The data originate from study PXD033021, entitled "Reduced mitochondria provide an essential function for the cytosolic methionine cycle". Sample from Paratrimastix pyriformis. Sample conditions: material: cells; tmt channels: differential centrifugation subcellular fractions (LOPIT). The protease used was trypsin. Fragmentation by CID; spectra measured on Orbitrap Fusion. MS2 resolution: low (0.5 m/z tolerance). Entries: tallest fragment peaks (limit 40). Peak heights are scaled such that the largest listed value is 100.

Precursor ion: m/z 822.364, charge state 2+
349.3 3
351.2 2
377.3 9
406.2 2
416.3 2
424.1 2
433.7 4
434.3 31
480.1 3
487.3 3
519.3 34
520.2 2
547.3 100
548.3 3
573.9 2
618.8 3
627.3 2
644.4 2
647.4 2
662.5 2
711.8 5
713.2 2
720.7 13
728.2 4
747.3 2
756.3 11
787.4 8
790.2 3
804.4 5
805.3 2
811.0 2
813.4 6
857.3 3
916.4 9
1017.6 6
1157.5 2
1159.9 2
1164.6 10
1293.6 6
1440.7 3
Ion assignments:
mz,ion
351.2,y3 +M[+15.9949]AN
480.1,y4 +E
627.3,y5 +F
728.2,y6 +T
857.3,y7 +E
416.3,b2 +[+229.1629]-DA
487.3,b3 +A
787.4,b6 +GGW
916.4,b7 +E
1017.6,b8 +T
1164.6,b9 +F
1293.6,b10 +E
1440.7,b11 +M[+15.9949]
813.4,parent-H2O^2+
Assignment: [+229.1629]-DAAGGWETFEM[+15.9949]AN - secure
Modifications: a TMT 6/10/11-plex tag on the N-terminus and oxidation on M11
Explained intensity: 21%
From protein: Fascin-like domain-containing protein (PAPYR_8497, A0ABQ8UF56)
Position in protein: 336-348
Taxon: Paratrimastix pyriformis
Measured neutral mass: 1642.713 Da